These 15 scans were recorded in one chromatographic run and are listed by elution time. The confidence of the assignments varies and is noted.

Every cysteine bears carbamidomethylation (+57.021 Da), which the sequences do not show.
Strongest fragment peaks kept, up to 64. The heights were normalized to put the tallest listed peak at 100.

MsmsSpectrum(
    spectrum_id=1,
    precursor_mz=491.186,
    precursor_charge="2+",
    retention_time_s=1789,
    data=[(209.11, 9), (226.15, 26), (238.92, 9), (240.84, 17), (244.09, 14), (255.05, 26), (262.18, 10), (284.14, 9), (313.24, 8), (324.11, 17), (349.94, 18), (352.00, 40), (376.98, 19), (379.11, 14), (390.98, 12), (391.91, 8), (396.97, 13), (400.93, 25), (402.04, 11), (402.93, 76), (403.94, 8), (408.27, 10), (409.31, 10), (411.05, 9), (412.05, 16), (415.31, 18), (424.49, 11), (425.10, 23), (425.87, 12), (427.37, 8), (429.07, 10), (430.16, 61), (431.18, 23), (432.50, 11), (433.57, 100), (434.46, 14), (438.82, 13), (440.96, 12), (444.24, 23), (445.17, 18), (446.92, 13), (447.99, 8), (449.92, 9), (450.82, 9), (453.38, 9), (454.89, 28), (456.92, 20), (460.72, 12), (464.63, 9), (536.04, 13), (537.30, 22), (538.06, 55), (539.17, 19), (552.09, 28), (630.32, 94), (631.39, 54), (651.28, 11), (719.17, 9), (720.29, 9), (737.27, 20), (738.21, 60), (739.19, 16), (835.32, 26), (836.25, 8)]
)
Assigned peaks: [(262.18, "y2"), (537.30, "y5"), (737.27, "y7"), (720.29, "b7")]
Assignment: DEEASSTNE [40%]

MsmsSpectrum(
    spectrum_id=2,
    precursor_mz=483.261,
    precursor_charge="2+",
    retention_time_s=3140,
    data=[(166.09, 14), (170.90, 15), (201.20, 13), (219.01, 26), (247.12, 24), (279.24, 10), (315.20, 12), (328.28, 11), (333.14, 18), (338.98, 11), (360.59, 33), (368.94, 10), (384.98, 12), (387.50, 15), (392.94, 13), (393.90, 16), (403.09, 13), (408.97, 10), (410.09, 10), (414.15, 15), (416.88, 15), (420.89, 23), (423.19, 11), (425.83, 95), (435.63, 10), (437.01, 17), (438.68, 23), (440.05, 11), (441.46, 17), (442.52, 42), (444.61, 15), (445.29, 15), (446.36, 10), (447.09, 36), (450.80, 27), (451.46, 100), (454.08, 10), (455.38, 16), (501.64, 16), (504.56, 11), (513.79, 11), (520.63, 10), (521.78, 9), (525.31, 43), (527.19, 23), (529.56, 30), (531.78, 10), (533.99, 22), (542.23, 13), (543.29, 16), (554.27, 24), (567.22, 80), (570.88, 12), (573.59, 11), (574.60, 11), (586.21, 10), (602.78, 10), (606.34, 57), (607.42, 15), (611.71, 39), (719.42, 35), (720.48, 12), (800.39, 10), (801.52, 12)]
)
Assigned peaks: no ion series assigned
Assignment: no reliable match

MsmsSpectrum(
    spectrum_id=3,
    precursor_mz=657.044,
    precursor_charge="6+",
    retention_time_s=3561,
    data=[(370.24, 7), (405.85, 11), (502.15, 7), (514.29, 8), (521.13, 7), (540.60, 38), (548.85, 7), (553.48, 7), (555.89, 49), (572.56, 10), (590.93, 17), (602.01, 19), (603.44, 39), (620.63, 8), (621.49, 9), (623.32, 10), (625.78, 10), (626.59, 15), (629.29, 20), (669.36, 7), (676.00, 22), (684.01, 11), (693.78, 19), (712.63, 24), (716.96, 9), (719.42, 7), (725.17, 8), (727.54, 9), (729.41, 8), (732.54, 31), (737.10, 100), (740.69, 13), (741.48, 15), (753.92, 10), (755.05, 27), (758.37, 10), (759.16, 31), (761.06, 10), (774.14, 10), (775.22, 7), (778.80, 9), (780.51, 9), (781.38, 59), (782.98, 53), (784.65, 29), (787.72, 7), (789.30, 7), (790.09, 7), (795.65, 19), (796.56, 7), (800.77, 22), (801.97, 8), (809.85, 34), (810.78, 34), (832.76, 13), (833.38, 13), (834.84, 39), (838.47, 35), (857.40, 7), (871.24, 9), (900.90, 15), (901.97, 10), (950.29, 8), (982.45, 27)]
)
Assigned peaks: [(521.13, "y5"), (676.00, "y12^2+"), (732.54, "y13^2+"), (669.36, "y18^3+"), (370.24, "b7^2+"), (405.85, "b8^2+"), (719.42, "b14^2+")]
Assignment: APKSKKVAPSPFAQPKAAKTTKNPLFVSRPRSFGIGQ [90%]
Mods: none
Organism: Schizosaccharomyces pombe
Residues the ladder does not order: A1-V7, P9-Q14, P15-K19, T20-P24, F26-S32, F33-Q37

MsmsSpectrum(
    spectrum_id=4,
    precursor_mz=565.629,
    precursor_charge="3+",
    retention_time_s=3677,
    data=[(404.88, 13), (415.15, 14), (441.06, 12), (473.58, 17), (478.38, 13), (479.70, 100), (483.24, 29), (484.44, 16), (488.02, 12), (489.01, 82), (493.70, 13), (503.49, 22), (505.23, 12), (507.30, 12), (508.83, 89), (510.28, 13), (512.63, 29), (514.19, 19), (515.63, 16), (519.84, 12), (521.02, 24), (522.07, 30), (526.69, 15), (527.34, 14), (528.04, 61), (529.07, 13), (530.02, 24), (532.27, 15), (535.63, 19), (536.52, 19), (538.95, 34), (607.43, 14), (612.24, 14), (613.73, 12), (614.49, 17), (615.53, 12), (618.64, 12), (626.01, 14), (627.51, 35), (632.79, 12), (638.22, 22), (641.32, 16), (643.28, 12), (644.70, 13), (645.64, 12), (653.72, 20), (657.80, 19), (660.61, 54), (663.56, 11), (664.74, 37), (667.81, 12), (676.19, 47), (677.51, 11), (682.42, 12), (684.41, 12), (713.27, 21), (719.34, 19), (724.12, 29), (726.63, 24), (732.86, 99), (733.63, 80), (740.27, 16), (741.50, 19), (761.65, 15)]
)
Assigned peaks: [(641.32, "y6"), (740.27, "y7"), (682.42, "y12^2+"), (713.27, "b6"), (528.04, "b9^2+"), (664.74, "b12^2+"), (732.86, "b13^2+"), (489.01, "b13^3+"), (522.07, "b14^3+")]
Assignment: DESRPKLEVGESHVL [70%]

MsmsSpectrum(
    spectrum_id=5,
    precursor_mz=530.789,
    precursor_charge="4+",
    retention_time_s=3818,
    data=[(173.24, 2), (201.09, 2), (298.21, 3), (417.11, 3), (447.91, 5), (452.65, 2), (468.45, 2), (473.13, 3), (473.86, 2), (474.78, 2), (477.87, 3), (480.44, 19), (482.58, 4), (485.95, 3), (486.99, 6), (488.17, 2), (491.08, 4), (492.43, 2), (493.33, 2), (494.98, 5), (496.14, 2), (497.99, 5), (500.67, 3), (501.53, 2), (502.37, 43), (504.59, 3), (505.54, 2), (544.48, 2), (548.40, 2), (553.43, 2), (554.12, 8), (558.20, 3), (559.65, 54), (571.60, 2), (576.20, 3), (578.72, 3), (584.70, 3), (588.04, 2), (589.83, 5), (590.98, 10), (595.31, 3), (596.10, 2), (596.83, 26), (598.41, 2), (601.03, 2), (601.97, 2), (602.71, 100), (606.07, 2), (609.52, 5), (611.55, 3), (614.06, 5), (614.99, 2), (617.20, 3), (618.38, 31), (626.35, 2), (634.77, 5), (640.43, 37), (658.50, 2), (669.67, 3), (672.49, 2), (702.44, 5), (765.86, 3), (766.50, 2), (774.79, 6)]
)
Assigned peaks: [(559.65, "y13^3+"), (602.71, "y14^3+"), (640.43, "y15^3+"), (596.83, "y14-NH3^3+ or y14-H2O^3+")]
Assignment: DSIEKSNLNRQFLFRPR [75%]

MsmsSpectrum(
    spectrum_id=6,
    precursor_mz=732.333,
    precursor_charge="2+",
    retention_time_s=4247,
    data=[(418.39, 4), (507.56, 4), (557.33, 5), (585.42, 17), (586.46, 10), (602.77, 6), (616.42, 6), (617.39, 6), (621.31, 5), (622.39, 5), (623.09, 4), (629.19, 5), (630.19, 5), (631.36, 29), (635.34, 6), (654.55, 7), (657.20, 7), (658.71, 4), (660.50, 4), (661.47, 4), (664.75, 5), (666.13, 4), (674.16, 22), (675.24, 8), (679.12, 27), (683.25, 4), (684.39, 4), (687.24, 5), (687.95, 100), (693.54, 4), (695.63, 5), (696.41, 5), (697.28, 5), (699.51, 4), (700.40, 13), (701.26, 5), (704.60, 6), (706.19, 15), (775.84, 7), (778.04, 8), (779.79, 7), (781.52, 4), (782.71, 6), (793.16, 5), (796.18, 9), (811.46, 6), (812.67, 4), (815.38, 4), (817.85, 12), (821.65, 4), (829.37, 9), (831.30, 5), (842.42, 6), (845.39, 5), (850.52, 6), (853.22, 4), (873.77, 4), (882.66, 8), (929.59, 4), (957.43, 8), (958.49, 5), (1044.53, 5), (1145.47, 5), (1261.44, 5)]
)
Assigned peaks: [(635.34, "y6"), (700.40, "b6"), (829.37, "b7"), (957.43, "b8"), (1044.53, "b9"), (1261.44, "b11"), (631.36, "b11^2+"), (687.95, "b12^2+"), (845.39, "y8-H2O"), (683.25, "b6-NH3"), (811.46, "b7-H2O"), (701.26, "b6 iso1"), (958.49, "b8 iso1")]
Assignment: DPRTMVEQSCGIA [99%]
Mods: only the fixed ones
Organism: Schizosaccharomyces pombe
Residues the ladder does not order: D1-V6, C10-G11

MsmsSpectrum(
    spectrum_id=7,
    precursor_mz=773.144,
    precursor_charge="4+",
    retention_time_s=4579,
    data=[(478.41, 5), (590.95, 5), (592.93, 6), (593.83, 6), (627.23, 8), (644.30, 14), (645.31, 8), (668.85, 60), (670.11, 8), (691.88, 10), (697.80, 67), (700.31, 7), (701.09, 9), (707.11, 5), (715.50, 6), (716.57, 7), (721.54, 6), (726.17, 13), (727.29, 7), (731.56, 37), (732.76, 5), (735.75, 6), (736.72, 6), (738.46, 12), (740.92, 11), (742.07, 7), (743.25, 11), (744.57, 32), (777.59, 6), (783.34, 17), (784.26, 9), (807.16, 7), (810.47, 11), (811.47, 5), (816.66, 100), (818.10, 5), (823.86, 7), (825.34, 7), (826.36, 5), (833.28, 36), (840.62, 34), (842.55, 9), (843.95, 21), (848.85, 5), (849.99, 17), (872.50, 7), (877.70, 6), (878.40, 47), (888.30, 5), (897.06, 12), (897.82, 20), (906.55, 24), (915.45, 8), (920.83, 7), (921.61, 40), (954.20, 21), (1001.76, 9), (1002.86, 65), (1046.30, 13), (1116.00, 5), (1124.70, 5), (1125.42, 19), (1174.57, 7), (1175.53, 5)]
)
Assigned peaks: [(897.06, "y16^2+"), (668.85, "y18^3+"), (697.80, "y19^3+"), (1124.70, "y21^2+"), (783.34, "y22^3+"), (644.30, "b6"), (743.25, "b7"), (842.55, "b8"), (627.23, "b6-NH3"), (825.34, "b8-NH3"), (645.31, "b6 iso1"), (826.36, "b8-NH3 iso1")]
Assignment: DDVENAVVGTSPLEYTSKPLAANRQRSTA [90%]
Mods: none
Organism: Schizosaccharomyces pombe
Residues the ladder does not order: D1-A6, G9-T10, P12-L13, E14-A29

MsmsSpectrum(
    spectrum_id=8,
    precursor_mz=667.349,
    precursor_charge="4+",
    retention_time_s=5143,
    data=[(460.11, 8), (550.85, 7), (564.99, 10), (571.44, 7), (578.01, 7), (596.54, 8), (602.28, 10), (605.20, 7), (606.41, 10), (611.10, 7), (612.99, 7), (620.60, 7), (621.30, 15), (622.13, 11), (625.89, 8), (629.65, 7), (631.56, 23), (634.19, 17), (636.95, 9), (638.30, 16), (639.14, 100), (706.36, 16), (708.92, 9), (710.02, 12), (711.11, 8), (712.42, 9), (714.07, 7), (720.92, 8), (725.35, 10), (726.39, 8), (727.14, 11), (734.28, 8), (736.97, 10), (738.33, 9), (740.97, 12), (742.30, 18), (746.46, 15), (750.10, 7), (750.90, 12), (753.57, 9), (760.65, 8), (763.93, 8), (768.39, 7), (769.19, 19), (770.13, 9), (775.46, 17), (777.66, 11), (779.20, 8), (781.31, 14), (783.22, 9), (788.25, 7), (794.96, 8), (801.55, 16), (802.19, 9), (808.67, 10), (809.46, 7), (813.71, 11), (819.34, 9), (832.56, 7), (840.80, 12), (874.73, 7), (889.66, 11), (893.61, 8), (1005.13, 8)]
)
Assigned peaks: no ion series assigned
Assignment: none found

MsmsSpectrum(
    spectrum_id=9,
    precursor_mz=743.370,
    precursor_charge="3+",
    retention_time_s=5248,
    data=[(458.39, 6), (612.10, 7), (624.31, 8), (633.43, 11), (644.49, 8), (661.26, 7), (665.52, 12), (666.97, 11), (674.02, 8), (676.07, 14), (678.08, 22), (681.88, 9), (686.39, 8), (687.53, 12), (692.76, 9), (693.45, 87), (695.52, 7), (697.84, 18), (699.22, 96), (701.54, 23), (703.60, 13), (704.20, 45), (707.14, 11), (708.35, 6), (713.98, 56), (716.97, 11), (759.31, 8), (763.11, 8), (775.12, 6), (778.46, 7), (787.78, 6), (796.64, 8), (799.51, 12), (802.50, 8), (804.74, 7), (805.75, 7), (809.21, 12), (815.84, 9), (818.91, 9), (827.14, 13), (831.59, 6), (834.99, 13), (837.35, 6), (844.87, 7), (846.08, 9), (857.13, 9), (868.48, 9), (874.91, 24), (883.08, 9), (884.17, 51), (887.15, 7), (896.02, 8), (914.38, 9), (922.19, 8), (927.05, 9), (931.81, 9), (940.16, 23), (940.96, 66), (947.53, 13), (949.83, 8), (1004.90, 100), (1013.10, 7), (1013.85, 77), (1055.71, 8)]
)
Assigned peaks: [(687.53, "b6"), (914.38, "b8"), (701.54, "b13^2+"), (802.50, "b15^2+"), (884.17, "b16^2+"), (940.96, "b17^2+"), (1004.90, "b18^2+"), (874.91, "b16-H2O^2+")]
Assignment: DPKFAKQVGEGMIDSYIQTT [90%]
Mods: none
Organism: Schizosaccharomyces pombe
Residues the ladder does not order: D1-K6, Q7-V8, G9-I13, D14-S15

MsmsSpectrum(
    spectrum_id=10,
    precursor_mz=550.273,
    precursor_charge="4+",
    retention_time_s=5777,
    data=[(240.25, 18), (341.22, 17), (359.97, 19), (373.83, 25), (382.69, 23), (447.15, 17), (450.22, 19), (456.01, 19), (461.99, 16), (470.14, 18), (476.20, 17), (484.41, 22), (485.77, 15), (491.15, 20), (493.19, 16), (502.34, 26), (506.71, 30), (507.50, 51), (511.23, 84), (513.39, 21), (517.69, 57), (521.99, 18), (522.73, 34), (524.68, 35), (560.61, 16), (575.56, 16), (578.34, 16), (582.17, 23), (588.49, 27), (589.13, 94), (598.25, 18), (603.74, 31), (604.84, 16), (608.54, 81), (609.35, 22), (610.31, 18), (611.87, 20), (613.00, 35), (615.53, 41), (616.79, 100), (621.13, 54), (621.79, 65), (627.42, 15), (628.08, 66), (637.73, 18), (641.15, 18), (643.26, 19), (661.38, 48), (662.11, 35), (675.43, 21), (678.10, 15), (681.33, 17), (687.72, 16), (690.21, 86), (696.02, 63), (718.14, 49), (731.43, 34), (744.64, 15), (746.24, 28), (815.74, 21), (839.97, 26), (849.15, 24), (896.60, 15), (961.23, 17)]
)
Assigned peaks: no ion series assigned
Assignment: not identified

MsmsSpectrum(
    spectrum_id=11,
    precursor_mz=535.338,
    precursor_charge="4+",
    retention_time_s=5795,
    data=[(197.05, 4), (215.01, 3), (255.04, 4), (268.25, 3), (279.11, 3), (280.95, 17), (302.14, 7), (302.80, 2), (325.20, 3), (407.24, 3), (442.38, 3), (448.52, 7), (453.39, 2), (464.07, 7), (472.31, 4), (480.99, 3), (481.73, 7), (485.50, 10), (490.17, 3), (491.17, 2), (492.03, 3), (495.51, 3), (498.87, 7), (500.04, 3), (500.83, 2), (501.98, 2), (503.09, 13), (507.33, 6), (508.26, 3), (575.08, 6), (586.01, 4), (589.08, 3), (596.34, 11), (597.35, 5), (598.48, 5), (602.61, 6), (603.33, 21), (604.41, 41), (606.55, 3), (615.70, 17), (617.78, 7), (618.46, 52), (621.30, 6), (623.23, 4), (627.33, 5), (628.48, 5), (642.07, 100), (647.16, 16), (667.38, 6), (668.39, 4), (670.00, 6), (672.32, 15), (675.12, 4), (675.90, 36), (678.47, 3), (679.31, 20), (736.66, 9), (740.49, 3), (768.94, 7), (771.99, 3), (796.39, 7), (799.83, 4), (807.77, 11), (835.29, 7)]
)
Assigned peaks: no ion series assigned
Assignment: no confident match

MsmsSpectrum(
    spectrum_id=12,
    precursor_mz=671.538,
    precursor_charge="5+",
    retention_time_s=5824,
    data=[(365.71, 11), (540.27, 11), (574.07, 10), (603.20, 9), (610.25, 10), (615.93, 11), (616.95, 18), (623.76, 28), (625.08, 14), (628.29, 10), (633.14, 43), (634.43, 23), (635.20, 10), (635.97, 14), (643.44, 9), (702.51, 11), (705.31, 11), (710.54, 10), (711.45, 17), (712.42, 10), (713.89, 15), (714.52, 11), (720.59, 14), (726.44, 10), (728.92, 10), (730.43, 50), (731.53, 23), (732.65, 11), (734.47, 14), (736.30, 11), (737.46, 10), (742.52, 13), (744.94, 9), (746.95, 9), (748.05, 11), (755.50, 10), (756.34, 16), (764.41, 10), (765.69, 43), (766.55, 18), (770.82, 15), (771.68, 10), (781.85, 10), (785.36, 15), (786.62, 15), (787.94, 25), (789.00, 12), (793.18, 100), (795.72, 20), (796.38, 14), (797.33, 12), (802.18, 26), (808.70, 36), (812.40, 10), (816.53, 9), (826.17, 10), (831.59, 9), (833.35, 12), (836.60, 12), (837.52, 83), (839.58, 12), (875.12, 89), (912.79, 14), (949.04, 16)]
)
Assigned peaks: no ion series assigned
Assignment: no confident match

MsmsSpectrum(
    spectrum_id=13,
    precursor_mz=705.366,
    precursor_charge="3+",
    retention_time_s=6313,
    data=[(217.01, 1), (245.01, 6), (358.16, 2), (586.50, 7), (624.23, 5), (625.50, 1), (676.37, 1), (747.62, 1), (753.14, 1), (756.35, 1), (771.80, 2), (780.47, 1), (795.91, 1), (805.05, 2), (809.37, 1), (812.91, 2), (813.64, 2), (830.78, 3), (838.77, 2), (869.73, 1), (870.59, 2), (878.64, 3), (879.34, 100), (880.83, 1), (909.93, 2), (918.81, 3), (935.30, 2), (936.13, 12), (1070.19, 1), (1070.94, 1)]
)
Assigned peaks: [(830.78, "y14^2+"), (879.34, "y15^2+"), (586.50, "y15^3+"), (624.23, "y16^3+"), (245.01, "b2"), (358.16, "b3"), (878.64, "b15^2+")]
Assignment: DEIPTAEYLISETHRLIN [90%]
Mods: none
Organism: Schizosaccharomyces pombe
Residues the ladder does not order: D1-E2, T5-R15, L16-N18

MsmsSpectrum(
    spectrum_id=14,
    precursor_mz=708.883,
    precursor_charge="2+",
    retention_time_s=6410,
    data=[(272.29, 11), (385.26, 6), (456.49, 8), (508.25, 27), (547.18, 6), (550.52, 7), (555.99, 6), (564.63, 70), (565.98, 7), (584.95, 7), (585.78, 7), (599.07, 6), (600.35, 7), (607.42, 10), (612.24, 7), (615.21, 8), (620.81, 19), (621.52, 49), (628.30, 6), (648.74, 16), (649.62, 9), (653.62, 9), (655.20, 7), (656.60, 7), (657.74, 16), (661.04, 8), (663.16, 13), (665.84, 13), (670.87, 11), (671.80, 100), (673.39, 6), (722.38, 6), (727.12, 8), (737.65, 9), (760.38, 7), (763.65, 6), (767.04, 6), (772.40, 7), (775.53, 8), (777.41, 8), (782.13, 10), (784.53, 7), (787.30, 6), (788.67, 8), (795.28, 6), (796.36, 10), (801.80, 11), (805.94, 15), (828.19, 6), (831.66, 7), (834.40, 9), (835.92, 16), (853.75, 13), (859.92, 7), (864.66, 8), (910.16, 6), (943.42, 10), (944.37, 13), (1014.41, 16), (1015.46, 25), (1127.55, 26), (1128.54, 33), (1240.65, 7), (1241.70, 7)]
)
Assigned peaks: [(600.35, "b5"), (943.42, "b8"), (1014.41, "b9"), (1127.55, "b10"), (564.63, "b10^2+"), (1240.65, "b11"), (620.81, "b11^2+"), (671.80, "b12^2+"), (385.26, "y4-H2O"), (796.36, "b7-H2O")]
Assignment: DLEKNITEALLTG [80%]

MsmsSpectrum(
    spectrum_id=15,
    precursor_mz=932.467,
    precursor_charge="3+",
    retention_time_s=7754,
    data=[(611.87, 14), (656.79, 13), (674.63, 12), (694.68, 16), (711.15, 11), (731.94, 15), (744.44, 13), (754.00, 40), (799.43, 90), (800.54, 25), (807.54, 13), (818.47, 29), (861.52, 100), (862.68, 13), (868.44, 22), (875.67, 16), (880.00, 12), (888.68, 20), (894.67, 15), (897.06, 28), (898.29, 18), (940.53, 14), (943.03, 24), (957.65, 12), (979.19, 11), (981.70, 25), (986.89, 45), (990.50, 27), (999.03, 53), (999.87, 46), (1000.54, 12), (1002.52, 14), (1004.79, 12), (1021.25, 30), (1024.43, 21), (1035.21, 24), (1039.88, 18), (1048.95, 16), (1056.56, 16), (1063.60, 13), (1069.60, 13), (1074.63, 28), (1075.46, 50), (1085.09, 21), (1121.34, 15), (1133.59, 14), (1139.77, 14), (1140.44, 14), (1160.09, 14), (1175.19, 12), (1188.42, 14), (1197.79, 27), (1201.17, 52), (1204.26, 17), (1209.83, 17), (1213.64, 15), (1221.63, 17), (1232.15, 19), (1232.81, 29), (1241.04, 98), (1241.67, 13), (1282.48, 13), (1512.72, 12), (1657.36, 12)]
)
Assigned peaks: [(799.43, "y8"), (861.52, "y16^2+"), (986.89, "y18^2+"), (1074.63, "b9"), (999.03, "b17^2+"), (1140.44, "b20^2+"), (1241.04, "b22^2+"), (1056.56, "b9-H2O"), (800.54, "y8 iso1")]
Assignment: DLFSDFVSYSPRLNNQIPGELSPSI [90%]
Mods: none
Organism: Schizosaccharomyces pombe
Residues the ladder does not order: D1-V7, S8-Y9, S10-I17, P18-E20, L21-S22, P23-I25

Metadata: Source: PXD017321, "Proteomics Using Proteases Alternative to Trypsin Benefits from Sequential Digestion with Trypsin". Species of origin: Schizosaccharomyces pombe OY26. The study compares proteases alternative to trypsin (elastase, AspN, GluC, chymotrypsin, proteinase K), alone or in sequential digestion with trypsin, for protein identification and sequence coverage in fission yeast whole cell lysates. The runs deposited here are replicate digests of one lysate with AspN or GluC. The sample: strain: oy26; material: whole cell lysate; extract: in-gel digest with AspN. Enzyme used for proteolysis: Asp-N. How were the spectra acquired? On LTQ Orbitrap Elite, using CID. Expect fragment mass errors of up to 0.5 m/z.